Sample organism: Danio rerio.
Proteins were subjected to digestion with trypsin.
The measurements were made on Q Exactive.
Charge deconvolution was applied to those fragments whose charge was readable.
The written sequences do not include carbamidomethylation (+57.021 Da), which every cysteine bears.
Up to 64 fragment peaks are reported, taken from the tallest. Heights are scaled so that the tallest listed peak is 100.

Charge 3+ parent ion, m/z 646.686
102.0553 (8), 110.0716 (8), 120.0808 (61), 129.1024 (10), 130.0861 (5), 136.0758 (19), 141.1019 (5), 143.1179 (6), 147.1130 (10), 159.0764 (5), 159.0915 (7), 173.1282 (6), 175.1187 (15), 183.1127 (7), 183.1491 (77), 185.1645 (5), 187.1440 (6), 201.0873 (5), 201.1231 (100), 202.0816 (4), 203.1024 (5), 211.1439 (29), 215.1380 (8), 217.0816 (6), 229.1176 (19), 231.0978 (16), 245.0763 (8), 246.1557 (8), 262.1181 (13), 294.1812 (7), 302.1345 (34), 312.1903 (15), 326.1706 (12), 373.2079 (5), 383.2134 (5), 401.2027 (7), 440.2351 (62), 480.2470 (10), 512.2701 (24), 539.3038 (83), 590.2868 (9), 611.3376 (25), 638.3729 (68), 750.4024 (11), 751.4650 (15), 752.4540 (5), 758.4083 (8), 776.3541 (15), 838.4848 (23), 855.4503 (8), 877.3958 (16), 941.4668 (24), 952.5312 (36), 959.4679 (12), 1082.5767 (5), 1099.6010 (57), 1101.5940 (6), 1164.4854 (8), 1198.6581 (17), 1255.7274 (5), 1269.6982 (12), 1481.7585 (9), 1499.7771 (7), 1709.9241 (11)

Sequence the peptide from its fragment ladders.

The neutral mass calculated from the precursor m/z 646.686 and charge 3+ is 1937.036 Da.

y fragments, read from the C-terminus, starting with one water and one proton (19.018):
y1 175.1187: +156.1009 = R
y2 246.1557: +71.0370 = A
y3 383.2134: +137.0577 = H
y4 440.2351: +57.0217 = G
y5 539.3038: +99.0687 = V
y6 638.3729: +99.0691 = V
y7 751.4650: +113.0921 = L/I
y8 838.4848: +87.0198 = S
y9 952.5312: +114.0464 = N
y10 1099.6010: +147.0698 = F
y11 1198.6581: +99.0571 = V
y12 1269.6982: +71.0401 = A
y14 1499.7771: +230.0789 = a gap (could be E + T, in either order)
y16 1709.9241: +210.1470 = a gap (could be L/I + P, in either order)
End of the y ladder to MH+: 228.12 = a gap (could be D + L/I, or E + V, in either order)

b series from the N-terminal end, starting value H+ (1.007):
b2 229.1176: +228.1103 = a gap (could be D + L/I, or E + V, or M + P, in either order)
b3 326.1706: +97.0530 = P

b 326.1706 plus y 1499.7771 differs from the neutral mass plus two protons by 113.10 = L/I

The steps fix [228.1103]PL[230.0789]AVFNSLVVGHAR, where a mass stands for residues that they leave open. Any L could be I.

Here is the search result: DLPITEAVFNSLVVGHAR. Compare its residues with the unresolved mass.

Gap 228.1103 -> DL (228.111)
Gap 230.0789 -> TE (230.090)
The whole peptide comes to 1937.037 Da, against 1937.036 measured.

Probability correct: 99%
Fragment annotation: 175.1187 = y1+ +R, 246.1557 = y2+ +A, 383.2134 = y3+ +H, 440.2351 = y4+ +G, 539.3038 = y5+ +V, 638.3729 = y6+ +V, 751.4650 = y7+ +L, 838.4848 = y8+ +S, 952.5312 = y9+ +N, 1099.6010 = y10+ +F, 1198.6581 = y11+ +V, 1269.6982 = y12+ +A, 1499.7771 = y14+ +TE, 750.4024 = y14++, 1709.9241 = y16+ +PI, 229.1176 = b2+ +DL, 326.1706 = b3+ +P, 1082.5767 = y10-NH3+, 201.1231 = a2+, 183.1491 = internal-LP-CO, 187.1440 = internal-IT-CO, 201.0873 = internal-EA, 202.0816 = internal-NS, 203.1024 = internal-TE-CO, 211.1439 = internal-LP, 215.1380 = internal-IT, 231.0978 = internal-TE, 262.1181 = internal-FN, 294.1812 = internal-PIT-H2O, 302.1345 = internal-TEA, 312.1903 = internal-PIT, 401.2027 = internal-TEAV, 512.2701 = internal-PITEA, 611.3376 = internal-PITEAV, 102.0553 = imm E, 110.0716 = imm H, 120.0808 = imm F